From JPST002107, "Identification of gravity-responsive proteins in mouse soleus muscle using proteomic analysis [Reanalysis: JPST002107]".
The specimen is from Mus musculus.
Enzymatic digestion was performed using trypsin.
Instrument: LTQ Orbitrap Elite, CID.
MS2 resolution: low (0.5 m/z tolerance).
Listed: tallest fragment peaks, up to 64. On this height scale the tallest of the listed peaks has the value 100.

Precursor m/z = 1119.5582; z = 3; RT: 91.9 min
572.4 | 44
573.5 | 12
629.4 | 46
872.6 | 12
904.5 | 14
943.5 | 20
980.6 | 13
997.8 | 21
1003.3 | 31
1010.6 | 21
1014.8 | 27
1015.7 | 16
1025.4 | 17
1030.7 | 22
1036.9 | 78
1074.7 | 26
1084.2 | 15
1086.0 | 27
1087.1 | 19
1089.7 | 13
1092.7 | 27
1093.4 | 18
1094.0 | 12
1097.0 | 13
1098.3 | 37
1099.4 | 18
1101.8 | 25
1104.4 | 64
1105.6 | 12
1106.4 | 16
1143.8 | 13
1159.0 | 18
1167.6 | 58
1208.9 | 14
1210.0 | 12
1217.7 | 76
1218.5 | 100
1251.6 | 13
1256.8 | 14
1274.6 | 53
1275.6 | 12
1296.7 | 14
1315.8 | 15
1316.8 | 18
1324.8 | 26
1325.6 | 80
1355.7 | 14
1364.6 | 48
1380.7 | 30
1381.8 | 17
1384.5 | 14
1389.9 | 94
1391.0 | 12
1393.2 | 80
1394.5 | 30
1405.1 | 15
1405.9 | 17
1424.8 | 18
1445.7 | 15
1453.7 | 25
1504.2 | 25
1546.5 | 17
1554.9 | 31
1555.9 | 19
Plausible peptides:
  TFTTQETITNAETAKEWFLEAAK(+58.01)DPSAVAK, doubtful
Ions assigned: y6 at 572.4, y6+i at 573.5, y12²⁺ at 629.4, b8-H2O at 904.5, y27³⁺ at 1003.3, y18²⁺ at 1010.6, y28³⁺ at 1036.9, y29³⁺ at 1086.0, b19-H2O²⁺ at 1098.3, y21²⁺ at 1167.6, y22²⁺ at 1218.5, y23²⁺ at 1274.6, y24²⁺ at 1325.6, y25²⁺ at 1389.9, b24²⁺ at 1393.2, y26²⁺ at 1453.7, y27²⁺ at 1504.2, y28²⁺ at 1554.9